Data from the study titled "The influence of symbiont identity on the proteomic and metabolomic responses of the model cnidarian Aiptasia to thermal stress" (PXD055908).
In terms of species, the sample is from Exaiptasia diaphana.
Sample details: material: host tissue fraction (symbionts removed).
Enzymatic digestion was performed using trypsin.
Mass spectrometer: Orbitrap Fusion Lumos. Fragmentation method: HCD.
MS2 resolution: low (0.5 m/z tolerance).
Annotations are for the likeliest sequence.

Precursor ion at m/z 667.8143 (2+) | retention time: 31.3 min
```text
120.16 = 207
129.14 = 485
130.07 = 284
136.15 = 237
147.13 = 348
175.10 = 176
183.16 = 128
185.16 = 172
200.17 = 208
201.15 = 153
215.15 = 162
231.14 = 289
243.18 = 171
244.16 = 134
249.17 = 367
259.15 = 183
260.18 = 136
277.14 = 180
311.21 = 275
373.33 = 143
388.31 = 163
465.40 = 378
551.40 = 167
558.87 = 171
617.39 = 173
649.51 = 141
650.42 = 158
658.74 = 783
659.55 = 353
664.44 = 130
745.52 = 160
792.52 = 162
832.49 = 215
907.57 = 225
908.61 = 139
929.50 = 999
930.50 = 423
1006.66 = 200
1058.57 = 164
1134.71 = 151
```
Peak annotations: 120.16 imm F, 175.10 y1, 249.17 a2, 259.15 b2-H2O, 277.14 b2, 373.33 y3, 388.31 b3-H2O, 465.40 y8++, 617.39 y5, 658.74 precursor-H2O++, 745.52 y6, 832.49 y7, 929.50 y8, 930.50 y8 isotope, 1058.57 y9
Sequences that fit:
- EFEPSQEDVVR | 0.99
Modified residues: none | Monoisotopic mass: 1333.6150 Da | Precursor error: -0.7 ppm | Backbone bonds with an ion: 7 of 10 | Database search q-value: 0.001 | Organism: Exaiptasia diaphana | Order not shown by the fragments: E1-F2, E7-D8